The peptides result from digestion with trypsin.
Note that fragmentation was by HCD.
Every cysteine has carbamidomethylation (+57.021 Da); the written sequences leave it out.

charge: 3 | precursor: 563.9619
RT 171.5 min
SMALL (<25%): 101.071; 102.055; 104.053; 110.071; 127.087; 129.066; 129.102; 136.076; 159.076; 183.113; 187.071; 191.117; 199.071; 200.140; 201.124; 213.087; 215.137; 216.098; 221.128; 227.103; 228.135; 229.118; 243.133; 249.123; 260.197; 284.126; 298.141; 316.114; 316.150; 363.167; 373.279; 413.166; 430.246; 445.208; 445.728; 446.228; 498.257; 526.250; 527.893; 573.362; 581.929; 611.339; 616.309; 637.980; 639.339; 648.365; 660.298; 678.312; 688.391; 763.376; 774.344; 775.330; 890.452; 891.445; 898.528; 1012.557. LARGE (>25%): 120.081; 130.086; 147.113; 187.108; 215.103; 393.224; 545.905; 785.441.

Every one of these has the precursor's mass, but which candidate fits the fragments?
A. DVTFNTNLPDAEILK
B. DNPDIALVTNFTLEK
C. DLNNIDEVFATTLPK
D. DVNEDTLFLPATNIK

The answer is A, DVTFNTNLPDAEILK. b and y ions matched in the spectrum: 12 for A, 1 for B, 2 for C and 3 for D.

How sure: almost certain
Matched peaks:
785.441 y7
187.108 a2
393.224 y7++
120.081 immonium F
147.113 y1
215.103 b2
130.086 y1-NH3
526.250 internal-PDAEI
129.102 y1-H2O
413.166 internal-PDAE
221.128 internal-TF-CO
201.124 internal-VT
216.098 internal-NT
573.362 y5
102.055 immonium E
688.391 y6
260.197 y2
213.087 internal-PD
639.339 internal-PDAEIL
215.137 internal-EI-CO
183.113 internal-VT-H2O
249.123 internal-TF
298.141 b3-H2O
243.133 internal-EI
316.150 b3
363.167 internal-TFN
678.312 b6
228.135 internal-NL
373.279 y3
660.298 b6-H2O
284.126 internal-PDA
774.344 b7-H2O
1012.557 y9
159.076 internal-DA-CO
898.528 y8
775.330 b7-NH3
445.208 b4-H2O
187.071 internal-DA
200.140 internal-NL-CO
316.114 internal-DAE